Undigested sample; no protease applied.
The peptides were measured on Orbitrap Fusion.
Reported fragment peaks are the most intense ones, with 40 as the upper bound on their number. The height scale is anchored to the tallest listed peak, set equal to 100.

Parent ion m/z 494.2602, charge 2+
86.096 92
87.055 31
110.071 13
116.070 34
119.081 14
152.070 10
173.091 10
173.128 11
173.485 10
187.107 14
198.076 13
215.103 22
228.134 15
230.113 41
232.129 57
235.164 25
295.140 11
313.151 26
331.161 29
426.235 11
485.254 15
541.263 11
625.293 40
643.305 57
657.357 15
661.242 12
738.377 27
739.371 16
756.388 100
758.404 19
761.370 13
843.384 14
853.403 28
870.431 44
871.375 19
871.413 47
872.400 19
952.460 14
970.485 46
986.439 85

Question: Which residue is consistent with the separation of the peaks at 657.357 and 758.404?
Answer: The residue mass of threonine (T) is 101.048, which matches the gap of 101.047.

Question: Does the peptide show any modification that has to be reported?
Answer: None.

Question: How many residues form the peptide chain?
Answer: 9 residues.

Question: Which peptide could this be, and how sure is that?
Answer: TQTPTNINV
Match confidence: very strong

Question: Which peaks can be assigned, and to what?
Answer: 86.096: immonium L/I | 87.055: immonium N | 215.103: y2-NH3 | 228.134: int. NI | 230.113: b2 | 232.129: y2 | 313.151: b3-H2O | 331.161: b3 | 426.235: int. PTNI | 485.254: prec-H2O 2+ | 625.293: b6-H2O | 643.305: b6 | 657.357: y6 | 738.377: b7-H2O | 756.388: b7 | 758.404: y7 | 853.403: b8-NH3 | 870.431: b8

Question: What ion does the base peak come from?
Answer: Peak at m/z 756.388, assigned b7: the first 7 residues (TQTPTNI), charge 1+.

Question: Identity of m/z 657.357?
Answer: m/z 657.357 is labelled y6, which refers to the last 6 residues (PTNINV), charge 1+.

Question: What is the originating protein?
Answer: Schlafen family member 5 (SLFN5, Q08AF3), residues 141 to 149.

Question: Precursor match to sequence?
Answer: Calc. m/z 494.2589, error +2.6 ppm.